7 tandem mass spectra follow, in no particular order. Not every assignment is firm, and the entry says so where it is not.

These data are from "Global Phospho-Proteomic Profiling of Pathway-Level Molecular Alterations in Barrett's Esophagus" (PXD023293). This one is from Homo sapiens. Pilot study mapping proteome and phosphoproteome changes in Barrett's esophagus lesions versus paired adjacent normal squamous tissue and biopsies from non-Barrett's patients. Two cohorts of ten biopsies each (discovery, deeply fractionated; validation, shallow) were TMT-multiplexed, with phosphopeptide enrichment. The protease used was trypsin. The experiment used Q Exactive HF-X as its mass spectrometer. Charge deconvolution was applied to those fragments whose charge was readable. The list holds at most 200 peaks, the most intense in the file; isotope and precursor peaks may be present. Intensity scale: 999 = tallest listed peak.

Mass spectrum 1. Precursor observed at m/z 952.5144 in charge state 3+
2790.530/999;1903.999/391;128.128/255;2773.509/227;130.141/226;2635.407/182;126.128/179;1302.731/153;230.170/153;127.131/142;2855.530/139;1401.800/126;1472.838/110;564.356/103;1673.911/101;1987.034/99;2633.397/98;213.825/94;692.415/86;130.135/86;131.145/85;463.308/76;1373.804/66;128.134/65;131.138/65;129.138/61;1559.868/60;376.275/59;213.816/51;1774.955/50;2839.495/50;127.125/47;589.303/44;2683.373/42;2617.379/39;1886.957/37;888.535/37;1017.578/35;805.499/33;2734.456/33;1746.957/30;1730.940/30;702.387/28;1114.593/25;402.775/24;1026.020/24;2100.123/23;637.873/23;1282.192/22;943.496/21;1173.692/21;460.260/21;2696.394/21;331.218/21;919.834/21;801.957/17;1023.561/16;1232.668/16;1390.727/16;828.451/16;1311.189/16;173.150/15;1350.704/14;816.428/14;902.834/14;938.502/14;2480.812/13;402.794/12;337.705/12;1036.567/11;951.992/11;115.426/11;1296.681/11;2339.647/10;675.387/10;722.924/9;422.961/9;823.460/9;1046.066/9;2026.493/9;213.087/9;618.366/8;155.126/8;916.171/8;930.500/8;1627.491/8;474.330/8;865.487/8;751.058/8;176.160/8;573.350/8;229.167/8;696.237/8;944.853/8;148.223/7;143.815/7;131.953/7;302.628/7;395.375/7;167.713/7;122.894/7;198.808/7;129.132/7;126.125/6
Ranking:
#1 (tmt)-TEELNK(tmt)EVASNTEM(ox)IQTSK(tmt) (0.99)
Protein's organism: Homo sapiens
Interpreted peaks: 126.125 (reporter), 126.128 (reporter), 127.125 (reporter), 127.131 (reporter), 128.128 (reporter), 128.134 (reporter), 129.132 (reporter), 129.138 (reporter), 130.135 (reporter), 130.141 (reporter), 131.138 (reporter), 131.145 (reporter), 230.170 (cleaved tag), 331.218 (b1), 337.705 (y4-H2O^2+), 376.275 (y1), 460.260 (b2), 463.308 (y2), 564.356 (y3), 589.303 (b3), 675.387 (y4-NH3), 692.415 (y4), 702.387 (b4), 805.499 (y5), 816.428 (b5), 828.451 (b11-H2O^2+), 888.535 (y6-CH4SO), 943.496 (b13-H2O^2+), 1017.578 (y7-CH4SO), 1026.020 (b14^2+), 1173.692 (b6), 1232.668 (y9-CH4SO), 1302.731 (b7), 1373.804 (a8), 1401.800 (b8), 1472.838 (b9), 1559.868 (b10), 1673.911 (b11), 1746.957 (a12), 1774.955 (b12), 1903.999 (b13), 1987.034 (b14-CH4SO), 2100.123 (b15-CH4SO), 2855.530 (precursor)

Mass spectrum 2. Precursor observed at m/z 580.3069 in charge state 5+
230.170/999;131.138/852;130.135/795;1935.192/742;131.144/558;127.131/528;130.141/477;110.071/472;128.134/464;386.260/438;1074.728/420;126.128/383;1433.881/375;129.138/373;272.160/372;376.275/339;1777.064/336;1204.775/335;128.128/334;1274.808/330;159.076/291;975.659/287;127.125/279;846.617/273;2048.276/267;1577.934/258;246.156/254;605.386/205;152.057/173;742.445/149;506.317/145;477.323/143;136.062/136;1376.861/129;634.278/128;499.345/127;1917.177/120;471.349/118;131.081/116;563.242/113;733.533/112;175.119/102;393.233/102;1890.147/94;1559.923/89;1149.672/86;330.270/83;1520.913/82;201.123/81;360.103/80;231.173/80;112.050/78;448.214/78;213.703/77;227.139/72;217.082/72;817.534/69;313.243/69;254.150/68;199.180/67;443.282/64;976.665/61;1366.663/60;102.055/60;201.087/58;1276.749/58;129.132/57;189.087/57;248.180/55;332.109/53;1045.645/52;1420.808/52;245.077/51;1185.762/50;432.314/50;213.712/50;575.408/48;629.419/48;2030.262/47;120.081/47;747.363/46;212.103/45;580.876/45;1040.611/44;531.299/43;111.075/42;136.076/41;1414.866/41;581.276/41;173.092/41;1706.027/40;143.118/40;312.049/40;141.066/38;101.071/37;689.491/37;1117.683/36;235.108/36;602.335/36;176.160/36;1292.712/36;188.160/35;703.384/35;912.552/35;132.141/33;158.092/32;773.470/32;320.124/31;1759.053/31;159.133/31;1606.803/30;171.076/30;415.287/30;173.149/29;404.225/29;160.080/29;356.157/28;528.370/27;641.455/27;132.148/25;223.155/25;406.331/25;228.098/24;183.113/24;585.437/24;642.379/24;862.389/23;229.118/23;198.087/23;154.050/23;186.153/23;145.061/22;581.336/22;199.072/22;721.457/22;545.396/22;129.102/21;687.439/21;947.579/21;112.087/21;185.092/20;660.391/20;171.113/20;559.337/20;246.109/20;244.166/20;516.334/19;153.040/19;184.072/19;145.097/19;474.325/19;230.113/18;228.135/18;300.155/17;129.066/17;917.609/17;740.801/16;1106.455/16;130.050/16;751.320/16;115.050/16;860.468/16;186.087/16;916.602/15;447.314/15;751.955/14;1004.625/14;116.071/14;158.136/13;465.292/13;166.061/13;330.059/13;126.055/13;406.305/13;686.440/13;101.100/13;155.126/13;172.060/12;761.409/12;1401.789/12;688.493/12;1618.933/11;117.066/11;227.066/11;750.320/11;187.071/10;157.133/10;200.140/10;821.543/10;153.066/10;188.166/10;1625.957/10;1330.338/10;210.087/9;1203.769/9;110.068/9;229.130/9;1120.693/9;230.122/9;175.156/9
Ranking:
#1 (tmt)-YIVHLGQHNLQK(tmt)EEGC(cam)EQTR (0.90)
Protein's organism: Homo sapiens
Interpreted peaks: 101.071 (Imm-Q), 102.055 (Imm-E), 110.071 (Imm-H), 111.075 (Imm-H isotope), 112.087 (Imm-R-NH3), 126.128 (reporter), 127.125 (reporter), 127.131 (reporter), 128.128 (reporter), 128.134 (reporter), 129.132 (reporter), 129.138 (reporter), 130.135 (reporter), 130.141 (reporter), 131.138 (reporter), 131.144 (reporter), 132.141 (reporter isotope), 132.148 (reporter isotope), 136.076 (Imm-Y), 158.092 (y1-NH3), 175.119 (y1), 230.170 (cleaved tag), 231.173 (cleaved tag isotope), 393.233 (b1), 404.225 (y3), 506.317 (b2), 605.386 (b3), 742.445 (b4), 747.363 (y10^2+), 750.320 (y6), 912.552 (b6), 1040.611 (b7), 1606.803 (y11)

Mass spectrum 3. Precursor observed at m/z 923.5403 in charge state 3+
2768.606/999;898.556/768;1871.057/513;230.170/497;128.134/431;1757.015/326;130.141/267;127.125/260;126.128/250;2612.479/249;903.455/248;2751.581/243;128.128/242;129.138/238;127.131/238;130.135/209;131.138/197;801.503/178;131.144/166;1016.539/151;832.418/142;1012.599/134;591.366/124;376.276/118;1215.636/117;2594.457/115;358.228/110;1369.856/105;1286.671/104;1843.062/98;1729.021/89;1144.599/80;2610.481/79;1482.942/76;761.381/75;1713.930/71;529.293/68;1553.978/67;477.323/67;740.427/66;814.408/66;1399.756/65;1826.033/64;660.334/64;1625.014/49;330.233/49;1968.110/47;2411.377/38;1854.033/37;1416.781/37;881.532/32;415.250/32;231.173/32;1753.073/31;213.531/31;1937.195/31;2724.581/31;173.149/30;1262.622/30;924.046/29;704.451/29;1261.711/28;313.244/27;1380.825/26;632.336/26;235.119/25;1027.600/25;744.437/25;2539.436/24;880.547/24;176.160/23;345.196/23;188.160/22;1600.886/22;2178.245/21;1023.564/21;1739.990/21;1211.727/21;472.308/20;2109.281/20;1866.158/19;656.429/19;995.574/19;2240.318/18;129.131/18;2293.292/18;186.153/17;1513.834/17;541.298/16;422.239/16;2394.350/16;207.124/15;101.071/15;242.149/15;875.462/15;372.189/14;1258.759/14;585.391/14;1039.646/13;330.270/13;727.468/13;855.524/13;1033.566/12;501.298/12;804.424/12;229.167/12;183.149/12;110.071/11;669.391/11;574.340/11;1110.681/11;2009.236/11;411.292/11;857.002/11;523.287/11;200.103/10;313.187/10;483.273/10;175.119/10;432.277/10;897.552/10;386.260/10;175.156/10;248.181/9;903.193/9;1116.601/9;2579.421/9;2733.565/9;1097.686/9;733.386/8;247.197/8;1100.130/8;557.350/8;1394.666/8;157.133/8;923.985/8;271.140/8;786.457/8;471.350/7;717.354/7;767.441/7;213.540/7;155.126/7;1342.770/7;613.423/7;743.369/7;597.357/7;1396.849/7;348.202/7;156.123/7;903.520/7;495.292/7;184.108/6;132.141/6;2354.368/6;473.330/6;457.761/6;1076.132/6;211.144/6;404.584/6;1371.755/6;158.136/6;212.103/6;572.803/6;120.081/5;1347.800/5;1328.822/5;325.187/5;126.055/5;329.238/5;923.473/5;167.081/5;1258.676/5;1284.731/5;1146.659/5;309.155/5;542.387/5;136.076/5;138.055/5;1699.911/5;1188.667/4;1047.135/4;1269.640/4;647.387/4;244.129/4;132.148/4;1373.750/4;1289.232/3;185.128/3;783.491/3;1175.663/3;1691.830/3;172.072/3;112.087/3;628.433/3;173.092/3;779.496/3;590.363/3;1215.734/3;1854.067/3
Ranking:
#1 (tmt)-QGNMTAALQAALK(tmt)NPPINTK(tmt) (0.99)
Protein's organism: Homo sapiens
Interpreted peaks: 101.071 (Imm-Q), 126.128 (reporter), 127.125 (reporter), 127.131 (reporter), 128.128 (reporter), 128.134 (reporter), 129.131 (reporter), 129.138 (reporter), 130.135 (reporter), 130.141 (reporter), 131.138 (reporter), 131.144 (reporter), 132.141 (reporter isotope), 132.148 (reporter isotope), 157.133 (int(AL-CO)), 172.072 (int(GN)), 173.092 (int(TA)), 183.149 (int(PI-CO)), 184.108 (int(NP-CO)), 185.128 (int(AL)), 200.103 (int(QA)), 211.144 (int(PI)), 212.103 (int(NP)), 230.170 (cleaved tag), 231.173 (cleaved tag isotope), 242.149 (int(LQ)), 244.129 (int(TAA)), 271.140 (int(QAA)), 309.155 (int(NPP)), 313.187 (int(ALQ)), 325.187 (int(PIN)), 330.233 (a1), 358.228 (b1), 376.276 (y1), 415.250 (b2), 422.239 (int(NPPI)), 471.350 (int(LK(tmt))), 472.308 (int(K(tmt)N)), 477.323 (y2), 501.298 (a3), 523.287 (int(PPINT)), 529.293 (b3), 542.387 (int(ALK(tmt))), 574.340 (y3-NH3), 585.391 (int(LK(tmt)N)), 591.366 (y3), 613.423 (int(AALK(tmt))), 632.336 (a4), 656.429 (int(ALK(tmt)N)), 660.334 (b4), 704.451 (y4), 733.386 (a5), 743.369 (b5-H2O), 761.381 (b5), 783.491 (y5-H2O), 801.503 (y5), 804.424 (a6), 814.408 (b6-H2O), 832.418 (b6), 875.462 (a7), 880.547 (y6-H2O), 881.532 (y6-NH3), 898.556 (y6), 903.455 (b7), 995.574 (y7-NH3), 1012.599 (y7), 1016.539 (b8), 1116.601 (a9), 1144.599 (b9), 1146.659 (b18^2+), 1188.667 (b19-NH3^2+), 1215.636 (b10), 1258.676 (a11), 1269.640 (b11-NH3), 1286.671 (b11), 1369.856 (y8), 1371.755 (a12), 1399.756 (b12), 1482.942 (y9), 1553.978 (y10), 1625.014 (y11), 1729.021 (a13), 1739.990 (b13-NH3), 1753.073 (y12), 1757.015 (b13), 1843.062 (a14), 1854.033 (b14-NH3), 1866.158 (y13), 1871.057 (b14), 1937.195 (y14), 1968.110 (b15), 2109.281 (y16), 2178.245 (b17), 2240.318 (y17), 2354.368 (y18), 2394.350 (y19-NH3), 2411.377 (y19), 2768.606 (precursor)

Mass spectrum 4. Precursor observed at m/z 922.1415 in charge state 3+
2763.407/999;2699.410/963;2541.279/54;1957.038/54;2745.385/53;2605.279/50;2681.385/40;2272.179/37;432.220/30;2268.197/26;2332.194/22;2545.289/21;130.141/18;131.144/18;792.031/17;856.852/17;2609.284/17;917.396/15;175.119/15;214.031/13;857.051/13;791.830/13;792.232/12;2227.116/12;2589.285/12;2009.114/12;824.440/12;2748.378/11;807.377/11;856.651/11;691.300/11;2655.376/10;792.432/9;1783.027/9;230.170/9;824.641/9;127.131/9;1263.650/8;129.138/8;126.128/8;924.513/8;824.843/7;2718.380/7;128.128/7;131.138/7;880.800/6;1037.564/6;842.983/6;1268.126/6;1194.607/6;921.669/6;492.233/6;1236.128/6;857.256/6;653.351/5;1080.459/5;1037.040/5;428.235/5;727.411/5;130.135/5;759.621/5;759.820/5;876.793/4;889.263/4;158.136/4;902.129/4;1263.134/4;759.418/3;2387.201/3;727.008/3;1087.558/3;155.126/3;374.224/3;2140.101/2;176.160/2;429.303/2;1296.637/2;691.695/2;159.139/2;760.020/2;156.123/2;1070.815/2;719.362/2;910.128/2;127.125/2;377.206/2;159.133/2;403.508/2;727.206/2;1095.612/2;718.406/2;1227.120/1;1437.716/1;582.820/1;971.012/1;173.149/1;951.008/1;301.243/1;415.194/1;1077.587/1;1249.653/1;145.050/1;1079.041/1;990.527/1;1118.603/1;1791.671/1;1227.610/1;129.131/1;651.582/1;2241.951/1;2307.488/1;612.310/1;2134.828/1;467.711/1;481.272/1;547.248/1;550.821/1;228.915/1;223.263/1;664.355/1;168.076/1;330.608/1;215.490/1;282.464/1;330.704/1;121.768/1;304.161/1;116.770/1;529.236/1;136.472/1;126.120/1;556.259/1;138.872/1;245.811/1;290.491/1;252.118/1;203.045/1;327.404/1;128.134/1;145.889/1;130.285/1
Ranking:
#1 (tmt)-M(ox)DVTDK(tmt)YK(tmt)YPEGSDQER (0.90)
Protein's organism: Homo sapiens
Interpreted peaks: 126.120 (reporter), 126.128 (reporter), 127.125 (reporter), 127.131 (reporter), 128.128 (reporter), 128.134 (reporter), 129.131 (reporter), 129.138 (reporter), 130.135 (reporter), 130.141 (reporter), 131.138 (reporter), 131.144 (reporter), 175.119 (y1), 230.170 (cleaved tag), 304.161 (y2), 377.206 (b1), 415.194 (y3-NH3), 428.235 (b2-CH4SO), 432.220 (y3), 492.233 (b2), 529.236 (y4-H2O), 547.248 (y4), 582.820 (b6^2+), 664.355 (b7^2+), 691.300 (y6), 719.362 (y10^2+), 807.377 (b5), 842.983 (b8^2+), 917.396 (y8), 924.513 (b9^2+), 971.012 (y12-NH3^2+), 1037.040 (y13^2+), 1037.564 (b11^2+), 1079.041 (y14-NH3^2+), 1080.459 (y9), 1087.558 (y14^2+), 1194.607 (y16^2+), 1437.716 (y10)

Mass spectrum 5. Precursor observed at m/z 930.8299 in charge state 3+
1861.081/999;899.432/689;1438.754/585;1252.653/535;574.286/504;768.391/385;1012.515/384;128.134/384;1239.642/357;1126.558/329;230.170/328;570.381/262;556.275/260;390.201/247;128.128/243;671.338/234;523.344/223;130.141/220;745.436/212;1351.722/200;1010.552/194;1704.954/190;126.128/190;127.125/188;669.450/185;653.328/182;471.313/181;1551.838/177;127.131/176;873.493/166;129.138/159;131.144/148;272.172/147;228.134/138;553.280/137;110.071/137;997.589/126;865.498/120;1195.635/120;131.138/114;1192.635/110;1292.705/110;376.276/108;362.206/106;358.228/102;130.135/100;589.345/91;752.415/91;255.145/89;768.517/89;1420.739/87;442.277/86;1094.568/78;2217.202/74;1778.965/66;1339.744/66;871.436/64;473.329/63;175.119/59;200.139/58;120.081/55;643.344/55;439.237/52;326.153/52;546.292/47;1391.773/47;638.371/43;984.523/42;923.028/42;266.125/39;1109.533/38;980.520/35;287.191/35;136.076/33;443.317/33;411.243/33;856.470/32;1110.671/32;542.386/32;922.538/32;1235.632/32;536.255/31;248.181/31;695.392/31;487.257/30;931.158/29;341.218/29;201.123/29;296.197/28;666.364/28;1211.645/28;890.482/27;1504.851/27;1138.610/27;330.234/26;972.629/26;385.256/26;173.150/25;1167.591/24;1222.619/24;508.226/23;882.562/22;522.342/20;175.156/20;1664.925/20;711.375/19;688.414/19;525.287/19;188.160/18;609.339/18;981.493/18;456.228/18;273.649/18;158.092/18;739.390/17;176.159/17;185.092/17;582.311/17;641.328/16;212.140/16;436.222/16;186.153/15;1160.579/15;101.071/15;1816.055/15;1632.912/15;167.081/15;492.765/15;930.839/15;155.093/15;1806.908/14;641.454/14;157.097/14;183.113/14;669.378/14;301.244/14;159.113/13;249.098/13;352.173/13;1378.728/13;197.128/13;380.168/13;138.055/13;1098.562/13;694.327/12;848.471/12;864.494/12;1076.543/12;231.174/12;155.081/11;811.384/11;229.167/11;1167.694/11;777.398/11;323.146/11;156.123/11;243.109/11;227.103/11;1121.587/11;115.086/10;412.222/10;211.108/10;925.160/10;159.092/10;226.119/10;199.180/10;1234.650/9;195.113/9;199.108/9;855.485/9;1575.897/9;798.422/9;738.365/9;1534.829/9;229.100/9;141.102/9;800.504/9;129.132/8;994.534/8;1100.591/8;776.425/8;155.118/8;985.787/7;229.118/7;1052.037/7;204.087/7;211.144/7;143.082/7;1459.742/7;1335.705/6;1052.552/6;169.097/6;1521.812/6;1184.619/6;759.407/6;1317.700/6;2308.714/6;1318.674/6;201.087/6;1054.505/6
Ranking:
#1 (tmt)-C(cam)PSPPMINLISVGGQHQGVFGLPR (0.99)
Protein's organism: Homo sapiens
Interpreted peaks: 101.071 (Imm-Q), 110.071 (Imm-H), 120.081 (Imm-F), 126.128 (reporter), 127.125 (reporter), 127.131 (reporter), 128.128 (reporter), 128.134 (reporter), 129.132 (reporter), 129.138 (reporter), 130.135 (reporter), 130.141 (reporter), 131.138 (reporter), 131.144 (reporter), 157.097 (int(VG)), 158.092 (y1-NH3), 167.081 (int(PS-H2O)), 175.119 (y1), 183.113 (int(IS-H2O)), 185.092 (int(PS)), 195.113 (int(PP)), 200.139 (int(IN-CO)), 201.123 (int(IS)), 211.144 (int(LP)), 228.134 (int(IN)), 229.100 (int(PM)), 230.170 (cleaved tag), 231.174 (cleaved tag isotope), 243.109 (int(GGQ)), 255.145 (y2-NH3), 266.125 (int(QH)), 272.172 (y2), 323.146 (int(GQH)), 326.153 (int(PPM)), 341.218 (int(INL)), 362.206 (a1), 380.168 (int(GGQH)), 385.256 (y3), 390.201 (b1), 439.237 (int(PPMI)), 442.277 (y4), 456.228 (int(PMIN)), 487.257 (b2), 546.292 (a3), 553.280 (int(PPMIN)), 556.275 (b3-H2O), 574.286 (b3), 589.345 (y5), 643.344 (a4), 653.328 (b4-H2O), 666.364 (int(PPMINL)), 671.338 (b4), 688.414 (y6), 745.436 (y7), 768.391 (b5), 776.425 (y15^2+), 856.470 (y8-NH3), 871.436 (a6), 873.493 (y8), 899.432 (b6), 925.160 (precursor-NH3^3+), 984.523 (a7), 1010.552 (y9), 1012.515 (b7), 1052.037 (b18^2+), 1098.562 (a8), 1100.591 (y21-NH3^2+), 1109.533 (b8-NH3), 1121.587 (y10-NH3), 1126.558 (b8), 1138.610 (y10), 1192.635 (y23-NH3^2+), 1195.635 (y11), 1211.645 (a9), 1222.619 (b9-NH3), 1235.632 (y12-NH3), 1239.642 (b9), 1252.653 (y12), 1335.705 (b10-NH3), 1351.722 (y13), 1420.739 (y14-H2O), 1438.754 (y14), 1521.812 (b12-NH3), 1551.838 (y15), 1664.925 (y16), 1778.965 (y17), 2217.202 (y21)

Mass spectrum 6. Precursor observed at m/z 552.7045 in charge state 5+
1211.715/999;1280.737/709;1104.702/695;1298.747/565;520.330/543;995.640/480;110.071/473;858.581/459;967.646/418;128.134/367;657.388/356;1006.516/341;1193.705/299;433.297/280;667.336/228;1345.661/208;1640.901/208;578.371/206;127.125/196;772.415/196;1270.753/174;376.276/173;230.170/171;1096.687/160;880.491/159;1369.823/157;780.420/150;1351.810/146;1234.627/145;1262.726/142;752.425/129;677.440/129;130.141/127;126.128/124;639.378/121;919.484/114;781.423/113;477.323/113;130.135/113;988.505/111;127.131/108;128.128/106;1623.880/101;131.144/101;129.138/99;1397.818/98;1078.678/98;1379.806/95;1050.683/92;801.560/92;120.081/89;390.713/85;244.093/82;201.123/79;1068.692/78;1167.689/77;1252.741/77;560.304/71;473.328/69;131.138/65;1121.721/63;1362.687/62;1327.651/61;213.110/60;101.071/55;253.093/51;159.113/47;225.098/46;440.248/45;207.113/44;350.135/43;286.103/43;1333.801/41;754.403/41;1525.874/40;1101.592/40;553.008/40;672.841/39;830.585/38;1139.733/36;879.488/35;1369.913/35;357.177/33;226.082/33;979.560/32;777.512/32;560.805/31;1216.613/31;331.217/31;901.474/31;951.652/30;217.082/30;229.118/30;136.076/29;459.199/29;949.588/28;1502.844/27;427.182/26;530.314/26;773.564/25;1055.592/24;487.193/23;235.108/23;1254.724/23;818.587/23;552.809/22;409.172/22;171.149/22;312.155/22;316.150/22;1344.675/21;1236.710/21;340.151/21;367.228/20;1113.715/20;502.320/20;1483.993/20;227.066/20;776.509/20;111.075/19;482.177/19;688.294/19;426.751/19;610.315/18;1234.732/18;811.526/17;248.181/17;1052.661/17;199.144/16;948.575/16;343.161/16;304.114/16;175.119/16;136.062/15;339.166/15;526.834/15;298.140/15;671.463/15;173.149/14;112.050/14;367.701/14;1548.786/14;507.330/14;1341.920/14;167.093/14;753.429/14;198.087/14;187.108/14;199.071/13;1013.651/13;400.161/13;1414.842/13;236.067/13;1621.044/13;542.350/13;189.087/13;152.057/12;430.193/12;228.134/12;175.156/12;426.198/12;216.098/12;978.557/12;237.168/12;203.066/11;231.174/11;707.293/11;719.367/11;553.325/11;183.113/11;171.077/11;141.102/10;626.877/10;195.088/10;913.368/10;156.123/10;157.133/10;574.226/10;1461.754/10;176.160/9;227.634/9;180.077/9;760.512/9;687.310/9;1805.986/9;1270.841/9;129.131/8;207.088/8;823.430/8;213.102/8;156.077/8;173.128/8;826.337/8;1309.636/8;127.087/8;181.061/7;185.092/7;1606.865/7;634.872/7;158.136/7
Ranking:
#1 (tmt)-TLK(tmt)GHTDSVQDISFDHSGK(tmt) (0.99)
Protein's organism: Homo sapiens
Interpreted peaks: 101.071 (Imm-Q), 110.071 (Imm-H), 111.075 (Imm-H isotope), 120.081 (Imm-F), 126.128 (reporter), 127.125 (reporter), 127.131 (reporter), 128.128 (reporter), 128.134 (reporter), 129.131 (reporter), 129.138 (reporter), 130.135 (reporter), 130.141 (reporter), 131.138 (reporter), 131.144 (reporter), 159.113 (int(SV-CO)), 167.093 (int(GH-CO)), 173.128 (int(IS-CO)), 183.113 (int(IS-H2O)), 187.108 (int(SV)), 189.087 (int(TD-CO)), 195.088 (int(GH)), 199.071 (int(TD-H2O)), 201.123 (int(IS)), 203.066 (int(DS)), 207.088 (int(HS-H2O)), 207.113 (int(SF-CO)), 216.098 (int(QD-CO)), 217.082 (int(TD)), 225.098 (int(HS)), 228.134 (int(VQ)), 229.118 (int(DI)), 230.170 (cleaved tag), 231.174 (cleaved tag isotope), 235.108 (int(SF)), 244.093 (int(QD)), 253.093 (int(DH)), 286.103 (int(TDS-H2O)), 298.140 (int(DIS-H2O)), 304.114 (int(TDS)), 316.150 (int(DIS)), 331.217 (b1), 343.161 (int(VQD)), 350.135 (int(SFD)), 357.177 (int(QDI)), 376.276 (y1), 400.161 (int(FDH)), 430.193 (int(DSVQ)), 433.297 (y2), 487.193 (int(SFDH)), 502.320 (y3-H2O), 520.330 (y3), 560.304 (y8^2+), 560.805 (y8^2+ isotope), 639.378 (y4-H2O), 657.388 (y4), 672.841 (y10-H2O^2+), 754.403 (y5-H2O), 772.415 (y5), 773.564 (a3), 801.560 (b3), 830.585 (a4), 858.581 (b4), 901.474 (y6-H2O), 919.484 (y6), 967.646 (a5), 988.505 (y7-H2O), 995.640 (b5), 1006.516 (y7), 1068.692 (a6), 1078.678 (b6-H2O), 1096.687 (b6), 1101.592 (y8-H2O), 1193.705 (b7-H2O), 1211.715 (b7), 1216.613 (y9-H2O), 1234.627 (y9), 1270.753 (a8), 1280.737 (b8-H2O), 1298.747 (b8), 1344.675 (y10-H2O), 1345.661 (y10-NH3), 1362.687 (y10), 1369.823 (a9), 1379.806 (b9-H2O), 1397.818 (b9), 1461.754 (y11), 1525.874 (b10), 1548.786 (y12), 1623.880 (b11-NH3), 1640.901 (b11)

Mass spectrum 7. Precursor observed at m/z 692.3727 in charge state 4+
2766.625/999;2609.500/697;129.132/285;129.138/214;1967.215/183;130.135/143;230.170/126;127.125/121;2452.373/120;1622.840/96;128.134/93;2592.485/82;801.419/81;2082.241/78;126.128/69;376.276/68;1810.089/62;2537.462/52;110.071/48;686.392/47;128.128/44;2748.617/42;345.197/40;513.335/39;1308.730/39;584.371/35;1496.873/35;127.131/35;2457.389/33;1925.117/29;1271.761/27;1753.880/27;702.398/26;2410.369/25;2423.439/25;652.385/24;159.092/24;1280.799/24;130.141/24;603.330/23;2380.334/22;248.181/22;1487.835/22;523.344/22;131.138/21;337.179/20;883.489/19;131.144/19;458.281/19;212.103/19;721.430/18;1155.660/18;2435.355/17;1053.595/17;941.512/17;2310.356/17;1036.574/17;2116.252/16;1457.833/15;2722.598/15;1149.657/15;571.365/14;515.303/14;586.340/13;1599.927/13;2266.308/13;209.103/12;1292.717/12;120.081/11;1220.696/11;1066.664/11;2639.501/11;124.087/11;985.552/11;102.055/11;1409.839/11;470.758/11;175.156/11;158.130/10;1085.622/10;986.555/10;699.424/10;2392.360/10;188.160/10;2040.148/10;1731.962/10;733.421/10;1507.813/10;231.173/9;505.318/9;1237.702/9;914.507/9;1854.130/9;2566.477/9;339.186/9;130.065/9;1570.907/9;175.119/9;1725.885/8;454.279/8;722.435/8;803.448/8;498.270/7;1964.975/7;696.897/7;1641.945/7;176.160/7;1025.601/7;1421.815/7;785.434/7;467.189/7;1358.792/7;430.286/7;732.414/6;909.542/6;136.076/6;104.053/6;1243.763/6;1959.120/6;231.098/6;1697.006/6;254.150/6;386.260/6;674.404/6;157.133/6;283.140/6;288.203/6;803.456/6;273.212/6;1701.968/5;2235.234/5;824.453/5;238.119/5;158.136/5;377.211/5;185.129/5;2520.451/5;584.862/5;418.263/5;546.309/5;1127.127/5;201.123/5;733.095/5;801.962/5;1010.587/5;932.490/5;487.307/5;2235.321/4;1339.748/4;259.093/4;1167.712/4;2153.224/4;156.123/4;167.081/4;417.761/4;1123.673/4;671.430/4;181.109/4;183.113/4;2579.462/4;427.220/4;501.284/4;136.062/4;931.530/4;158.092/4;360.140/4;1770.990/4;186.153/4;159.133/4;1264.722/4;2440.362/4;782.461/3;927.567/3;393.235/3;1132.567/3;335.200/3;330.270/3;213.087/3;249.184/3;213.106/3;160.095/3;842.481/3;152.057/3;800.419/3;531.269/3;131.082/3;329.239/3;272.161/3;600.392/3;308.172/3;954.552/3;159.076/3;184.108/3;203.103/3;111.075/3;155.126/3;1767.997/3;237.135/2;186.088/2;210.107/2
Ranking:
#1 (tmt)-NTTGVTEEALK(tmt)EFSMM(ox)FK(tmt) (0.50)
#2 (tmt)-NTTGVTEEALK(tmt)EFSM(ox)MFK(tmt) (0.40)
The doubt is over which residue is modified.
Protein's organism: Homo sapiens
Interpreted peaks under the best match: 102.055 (Imm-E), 104.053 (Imm-M), 120.081 (Imm-F), 126.128 (reporter), 127.125 (reporter), 127.131 (reporter), 128.128 (reporter), 128.134 (reporter), 129.132 (reporter), 129.138 (reporter), 130.135 (reporter), 130.141 (reporter), 131.138 (reporter), 131.144 (reporter), 230.170 (cleaved tag), 231.173 (cleaved tag isotope), 376.276 (y1), 523.344 (y2), 546.309 (b3), 603.330 (b4), 674.404 (a5), 702.398 (b5), 785.434 (b6-H2O), 801.419 (y4), 801.962 (b11^2+), 803.448 (b6), 824.453 (y5-CH4SO), 932.490 (b7), 1132.567 (b9), 1570.907 (y9-CH4SO), 1641.945 (y10-CH4SO), 1731.962 (b12), 1770.990 (y11-CH4SO)